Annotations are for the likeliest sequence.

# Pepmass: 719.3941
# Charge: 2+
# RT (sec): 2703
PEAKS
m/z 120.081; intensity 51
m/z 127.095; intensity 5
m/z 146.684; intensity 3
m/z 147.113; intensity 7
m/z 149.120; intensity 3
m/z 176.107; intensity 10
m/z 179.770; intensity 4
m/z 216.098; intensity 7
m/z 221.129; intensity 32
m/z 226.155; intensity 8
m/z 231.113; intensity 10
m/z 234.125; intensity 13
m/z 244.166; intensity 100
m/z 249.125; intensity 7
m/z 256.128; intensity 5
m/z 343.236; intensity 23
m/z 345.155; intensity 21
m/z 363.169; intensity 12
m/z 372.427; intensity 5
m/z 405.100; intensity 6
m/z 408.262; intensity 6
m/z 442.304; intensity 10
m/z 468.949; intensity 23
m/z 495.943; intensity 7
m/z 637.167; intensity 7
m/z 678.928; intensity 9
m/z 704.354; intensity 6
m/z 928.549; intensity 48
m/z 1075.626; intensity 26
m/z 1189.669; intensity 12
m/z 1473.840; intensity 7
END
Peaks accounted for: 147.113: y1, 244.166: y2, 343.236: y3, 442.304: y4, 928.549: y9, 1075.626: y10, 1189.669: y11, 249.125: b2, 363.169: b3, 226.155: y2-H2O, 231.113: b2-H2O, 345.155: b3-H2O, 221.129: a2, 216.098: int. TN, 120.081: imm. F
Proposed peptides: {"FTNFGNTTIVVPK": "confident, 99%"}
Elemental formula: C67H104N16O19
Precursor mass error: +5.1 ppm

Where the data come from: The sample derives from Homo sapiens. Which fragmentation method? HCD.